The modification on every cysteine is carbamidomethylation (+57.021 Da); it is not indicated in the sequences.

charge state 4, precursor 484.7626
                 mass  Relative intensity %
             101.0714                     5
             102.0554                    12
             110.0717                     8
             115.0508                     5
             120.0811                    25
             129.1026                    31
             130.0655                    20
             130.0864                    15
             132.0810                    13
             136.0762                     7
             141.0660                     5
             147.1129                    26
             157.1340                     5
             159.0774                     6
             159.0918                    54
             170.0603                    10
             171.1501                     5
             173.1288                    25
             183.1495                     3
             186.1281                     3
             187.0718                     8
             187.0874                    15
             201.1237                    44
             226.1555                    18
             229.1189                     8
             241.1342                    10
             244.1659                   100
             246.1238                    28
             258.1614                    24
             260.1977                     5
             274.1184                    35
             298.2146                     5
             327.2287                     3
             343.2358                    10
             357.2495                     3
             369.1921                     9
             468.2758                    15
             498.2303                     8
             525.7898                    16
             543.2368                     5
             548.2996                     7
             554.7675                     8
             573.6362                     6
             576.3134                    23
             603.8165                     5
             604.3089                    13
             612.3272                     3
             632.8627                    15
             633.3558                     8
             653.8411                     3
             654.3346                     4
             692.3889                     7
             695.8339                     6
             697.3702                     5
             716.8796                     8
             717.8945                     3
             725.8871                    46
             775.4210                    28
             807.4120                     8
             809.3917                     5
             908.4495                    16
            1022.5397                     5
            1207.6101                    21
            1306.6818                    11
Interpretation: LSWVGELTN[Deamidated]GRHEIVPK (prob. 99%)
Chemical formula: C87H138N24O26; Share of listed intensity explained: 63%; Cleavages seen: 10 of 16; Protein match: Proteasome subunit alpha type-3 (PSMA3, P25788)
Peak identities:
immonium E	102.0554
immonium H	110.0717
y1-H2O	129.1026
y1-NH3	130.0864
y1	147.1129
int(GE-CO)	159.0774
immonium W	159.0918
a2	173.1288
int(GE)	187.0718
b2	201.1237
y2-H2O	226.1555
y2	244.1659
int(SW-CO)	246.1238
int(SW)	274.1184
y3	343.2358
b3-H2O	369.1921
y8^2	468.2758
y9^2	525.7898
y10^2	576.3134
y12^2	697.3702
y13-H2O^2	716.8796
y13^2	725.8871
y14^2	775.4210

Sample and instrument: Material from Homo sapiens was analysed. Experimental condition: method: Q Exactive, LC-MS/MS. Ion dissociation was performed by HCD.